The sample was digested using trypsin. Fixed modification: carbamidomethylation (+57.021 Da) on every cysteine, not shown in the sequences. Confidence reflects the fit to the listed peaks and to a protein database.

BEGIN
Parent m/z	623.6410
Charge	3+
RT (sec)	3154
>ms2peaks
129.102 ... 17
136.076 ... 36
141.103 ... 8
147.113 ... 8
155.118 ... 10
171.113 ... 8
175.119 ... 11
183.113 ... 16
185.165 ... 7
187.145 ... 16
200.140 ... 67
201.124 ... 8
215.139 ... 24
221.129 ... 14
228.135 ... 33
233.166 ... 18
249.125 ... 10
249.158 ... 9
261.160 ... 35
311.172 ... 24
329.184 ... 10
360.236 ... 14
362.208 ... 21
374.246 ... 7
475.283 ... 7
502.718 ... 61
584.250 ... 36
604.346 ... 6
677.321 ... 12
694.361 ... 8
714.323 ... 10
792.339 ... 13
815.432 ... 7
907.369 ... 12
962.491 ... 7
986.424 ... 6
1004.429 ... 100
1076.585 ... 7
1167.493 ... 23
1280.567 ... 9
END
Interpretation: NLTLFLYPDDSDDKGR 0.99
Elemental formula: C82H125N21O29 | Theoretical neutral mass: 1867.8952 Da | Matched intensity: 78% | Backbone bonds with an ion: 10 of 15 | Residues the ladder does not order: N1-L2, S11-D13, K14-G15
Fragment matches: 175.119 -> y1; 360.236 -> y3; 677.321 -> y6; 907.369 -> y8; 1004.429 -> y9; 502.718 -> y9++; 1167.493 -> y10; 584.250 -> y10++; 1280.567 -> y11; 714.323 -> y12++; 228.135 -> b2; 329.184 -> b3; 986.424 -> y9-H2O; 311.172 -> b3-H2O; 200.140 -> a2; 187.145 -> internal LT-CO; 215.139 -> internal LT; 233.166 -> internal LF-CO; 261.160 -> internal LF; 362.208 -> internal TLF; 374.246 -> internal LFL; 136.076 -> immonium Y